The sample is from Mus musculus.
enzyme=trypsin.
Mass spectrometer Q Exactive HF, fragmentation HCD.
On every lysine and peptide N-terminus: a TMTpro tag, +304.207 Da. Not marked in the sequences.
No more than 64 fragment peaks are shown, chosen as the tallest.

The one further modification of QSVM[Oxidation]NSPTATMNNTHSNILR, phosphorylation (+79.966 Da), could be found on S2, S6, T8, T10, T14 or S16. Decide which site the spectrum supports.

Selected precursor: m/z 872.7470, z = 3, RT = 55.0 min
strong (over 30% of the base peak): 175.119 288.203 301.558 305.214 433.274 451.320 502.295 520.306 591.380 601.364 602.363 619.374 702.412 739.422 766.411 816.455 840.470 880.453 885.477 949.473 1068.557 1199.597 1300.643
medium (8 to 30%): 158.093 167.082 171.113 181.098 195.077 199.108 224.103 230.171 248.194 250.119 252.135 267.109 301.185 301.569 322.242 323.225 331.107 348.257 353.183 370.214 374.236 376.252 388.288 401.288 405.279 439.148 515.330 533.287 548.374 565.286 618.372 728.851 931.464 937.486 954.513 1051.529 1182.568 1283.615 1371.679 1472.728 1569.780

When tested against y13 at 1472.728 and y14 at 1569.780, the placement at S6 holds and the placement at T8 does not. The site that agrees with b2 at 520.306, b3 at 619.374 and b5 at 880.453 is S6 and not S2. There is a fit between y11 at 1300.643, y12 at 1371.679 and y14 at 1569.780 and S6, and none between y11 at 1300.643, y12 at 1371.679 and y14 at 1569.780 and T10. Site: S6. Peptide: QSVM[Oxidation]NS[Phospho]PTATMNNTHSNILR.

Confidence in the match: 0.99
Ion assignments:
  158.093 y1-NH3
  171.113 PT-CO internal
  175.119 y1
  181.098 PT-H2O internal
  199.108 PT internal
  288.203 y2
  305.214 whole tag
  370.214 y6^2+
  401.288 y3
  405.279 a1
  433.274 b1
  502.295 b2-H2O
  515.330 y4
  520.306 b2
  591.380 a3
  601.364 b3-H2O
  602.363 y5
  619.374 b3
  702.412 b4-CH4SO
  739.422 y6
  766.411 b4
  816.455 b5-CH4SO
  840.470 y7
  880.453 b5
  937.486 y8-NH3
  949.473 b6-H3PO4
  954.513 y8
  1051.529 y9-NH3
  1068.557 y9
  1182.568 y10-NH3
  1199.597 y10
  1283.615 y11-NH3
  1300.643 y11
  1371.679 y12
  1472.728 y13
  1569.780 y14